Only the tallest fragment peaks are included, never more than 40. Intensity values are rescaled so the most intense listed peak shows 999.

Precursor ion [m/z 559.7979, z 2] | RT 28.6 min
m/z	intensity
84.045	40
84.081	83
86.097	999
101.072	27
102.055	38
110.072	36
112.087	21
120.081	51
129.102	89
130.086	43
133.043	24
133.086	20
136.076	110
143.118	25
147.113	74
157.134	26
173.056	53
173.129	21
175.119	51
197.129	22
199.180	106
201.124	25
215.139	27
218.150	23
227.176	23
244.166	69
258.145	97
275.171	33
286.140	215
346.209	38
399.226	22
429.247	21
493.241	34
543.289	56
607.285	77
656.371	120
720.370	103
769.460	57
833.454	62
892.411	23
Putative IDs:
1) DGLILNM(+15.99)AGAK: almost certain, 99%
Chemical formula: C47H83N13O16S; Monoisotopic mass: 1117.5801 Da; Mass error: +1.0 ppm; Source protein: Polyunsaturated fatty acid lipoxygenase ALOX15 (ALOX15, P16050); Protein's organism: Homo sapiens; Measured neutral mass: 1117.581 Da
Explained peaks:
84.045	40	?
84.081	83	K-NH3 immonium
86.097	999	L/I immonium
101.072	27	?
102.055	38	?
110.072	36	?
112.087	21	?
120.081	51	?
129.102	89	y1-H2O
130.086	43	y1-NH3
133.043	24	?
133.086	20	?
136.076	110	?
143.118	25	?
147.113	74	y1
157.134	26	?
173.056	53	b2
173.129	21	?
175.119	51	?
197.129	22	?
199.180	106	internal-LI-CO
201.124	25	y2-NH3
215.139	27	?
218.150	23	y2
227.176	23	internal-LI
244.166	69	?
258.145	97	a3
275.171	33	y3
286.140	215	b3
346.209	38	y4
399.226	22	b4
429.247	21	y5-CH4SO
493.241	34	y5
543.289	56	y6-CH4SO
607.285	77	y6
656.371	120	y7-CH4SO
720.370	103	y7
769.460	57	y8-CH4SO
833.454	62	y8
892.411	23	?

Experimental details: organism=Homo sapiens. The peptides come from proteins digested with trypsin. Precursors were fragmented using HCD; instrument: Q Exactive HF.